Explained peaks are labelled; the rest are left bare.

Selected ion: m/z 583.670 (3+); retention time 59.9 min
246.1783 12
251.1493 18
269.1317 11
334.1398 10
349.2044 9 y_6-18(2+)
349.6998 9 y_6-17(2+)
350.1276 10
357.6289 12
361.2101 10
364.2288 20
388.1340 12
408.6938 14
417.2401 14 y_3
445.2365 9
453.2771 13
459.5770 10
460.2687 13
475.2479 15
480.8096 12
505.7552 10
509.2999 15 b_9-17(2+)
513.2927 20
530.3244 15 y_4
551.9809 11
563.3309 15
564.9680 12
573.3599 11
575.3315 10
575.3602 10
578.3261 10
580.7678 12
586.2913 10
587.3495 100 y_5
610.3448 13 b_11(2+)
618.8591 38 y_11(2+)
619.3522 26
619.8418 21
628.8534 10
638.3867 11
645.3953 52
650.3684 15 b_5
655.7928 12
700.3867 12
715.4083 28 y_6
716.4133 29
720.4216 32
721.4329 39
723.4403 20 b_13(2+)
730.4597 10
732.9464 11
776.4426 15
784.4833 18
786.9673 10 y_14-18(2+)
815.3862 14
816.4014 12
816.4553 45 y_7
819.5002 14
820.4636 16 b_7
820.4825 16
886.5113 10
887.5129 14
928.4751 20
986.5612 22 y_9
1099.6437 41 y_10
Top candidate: [+57.0215]-TQLLHLGLTQGLIER (prob. 0.70)

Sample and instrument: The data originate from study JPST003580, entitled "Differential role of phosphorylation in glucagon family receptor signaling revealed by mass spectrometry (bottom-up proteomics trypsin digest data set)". The sample comes from Homo sapiens. The sample: strain: FreeStyle 293-F; material: cells; treatment: biotinylated GCGR agonist; dose: 1 µM; time: 10 min. enzyme=trypsin.